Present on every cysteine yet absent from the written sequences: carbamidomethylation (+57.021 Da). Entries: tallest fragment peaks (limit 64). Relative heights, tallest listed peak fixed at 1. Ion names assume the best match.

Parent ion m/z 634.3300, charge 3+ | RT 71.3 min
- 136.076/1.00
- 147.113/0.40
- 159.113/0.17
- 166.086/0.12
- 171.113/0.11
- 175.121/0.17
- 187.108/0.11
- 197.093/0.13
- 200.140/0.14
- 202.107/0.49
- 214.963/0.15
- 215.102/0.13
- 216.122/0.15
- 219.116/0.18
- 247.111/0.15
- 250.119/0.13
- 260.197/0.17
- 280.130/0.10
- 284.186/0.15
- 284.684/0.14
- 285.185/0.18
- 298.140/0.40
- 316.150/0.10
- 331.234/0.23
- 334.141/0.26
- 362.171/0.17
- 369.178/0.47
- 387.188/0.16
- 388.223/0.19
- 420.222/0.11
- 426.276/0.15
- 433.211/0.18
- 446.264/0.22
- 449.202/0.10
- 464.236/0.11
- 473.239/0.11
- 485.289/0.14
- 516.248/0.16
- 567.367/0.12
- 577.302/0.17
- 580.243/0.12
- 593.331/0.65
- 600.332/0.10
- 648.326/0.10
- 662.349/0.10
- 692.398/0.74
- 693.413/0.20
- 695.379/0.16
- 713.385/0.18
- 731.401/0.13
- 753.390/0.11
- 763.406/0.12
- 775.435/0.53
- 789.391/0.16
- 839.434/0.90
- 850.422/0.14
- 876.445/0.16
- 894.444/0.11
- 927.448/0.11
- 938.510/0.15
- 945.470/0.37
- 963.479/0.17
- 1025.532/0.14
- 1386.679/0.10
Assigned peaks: y1 +K at 147.11 | y2 +I at 260.20 | y3 +A at 331.23 | y4 +D at 446.26 | y5 +F at 593.33 | y6 +V at 692.40 | y7 +M(+15.99) at 839.43 | y7²⁺ at 420.22 | y8 +V at 938.51 | y9 +S at 1025.53 | b2 +(+42.01)-AT at 215.10 | b3 +T at 316.15 | b4 +A at 387.19 | b7 +KPT at 713.39 | b8 +Y at 876.45 | b9 +S at 963.48 | y7-CH4SO at 775.44 | y7-CH4SO²⁺ at 388.22 | b2-H2O at 197.09 | b3-H2O at 298.14 | b4-H2O at 369.18 | b7-H2O at 695.38 | b9-H2O at 945.47 | b9-H2O²⁺ at 473.24 | a2 at 187.11 | internal-AK at 200.14 | internal-VM(+15.99)-CO at 219.12 | internal-VM(+15.99) at 247.11 | internal-SVM(+15.99) at 334.14 | internal-PTY at 362.17 | internal-SVM(+15.99)V at 433.21 | internal-PTYS at 449.20 | immonium Y at 136.08
Ranked matches:
1. (+42.01)-ATTAKPTYSVM(+15.99)VFDAIK, 0.99
PTMs: acetylation on the N-terminus and oxidation on M11; Formula: C86H137N19O27S; Theoretical neutral mass: 1899.9652 Da; Matched intensity: 67%; Backbone bonds with an ion: 13 of 16; Protein match: H15 domain-containing protein (Esi_0057_0056, D7G4I5); Residues: 2-18; Species: Ectocarpus siliculosus; Order taken from the database: A1-T2, K5-T7

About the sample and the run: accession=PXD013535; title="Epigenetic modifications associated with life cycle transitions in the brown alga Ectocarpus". Taxon: Ectocarpus siliculosus. Conditions of this sample: strain: Ec32; material: histones from isolated nuclei; extract: acid-extracted histones, SDS-PAGE gel band, protease digest. Protein cleavage by trypsin. Which instrument and fragmentation? Q Exactive HF-X and HCD.